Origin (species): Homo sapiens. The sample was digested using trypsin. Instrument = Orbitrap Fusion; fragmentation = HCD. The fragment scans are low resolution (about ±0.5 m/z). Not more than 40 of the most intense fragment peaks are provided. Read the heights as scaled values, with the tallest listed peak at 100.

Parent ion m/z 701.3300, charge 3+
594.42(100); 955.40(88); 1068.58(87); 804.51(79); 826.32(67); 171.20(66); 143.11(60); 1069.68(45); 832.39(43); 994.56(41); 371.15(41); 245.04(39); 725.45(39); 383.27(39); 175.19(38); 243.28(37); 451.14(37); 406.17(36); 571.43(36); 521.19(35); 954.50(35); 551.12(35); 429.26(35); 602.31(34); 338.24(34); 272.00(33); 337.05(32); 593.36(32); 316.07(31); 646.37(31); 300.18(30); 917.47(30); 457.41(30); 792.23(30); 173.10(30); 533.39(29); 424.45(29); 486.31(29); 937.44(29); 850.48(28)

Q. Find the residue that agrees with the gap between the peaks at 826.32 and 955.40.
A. It works out to 129.08, which fits glutamate (E) (residue mass 129.04).

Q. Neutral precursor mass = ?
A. From (m/z − 1.00728) × 3 we get 2100.968 Da.

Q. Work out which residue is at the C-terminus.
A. R, arginine.

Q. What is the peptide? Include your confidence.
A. EDELYEAAIIETNC[Carbamidomethyl]IYR
Assignment confidence: firm, 99%

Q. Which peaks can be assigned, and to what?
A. [(955.40, "y7"), (1068.58, "y8"), (826.32, "y6"), (1069.68, "y8+i"), (245.04, "b2"), (725.45, "y5"), (175.19, "y1"), (451.14, "y3"), (338.24, "y2"), (593.36, "y4-18"), (937.44, "y7-18"), (850.48, "b7")]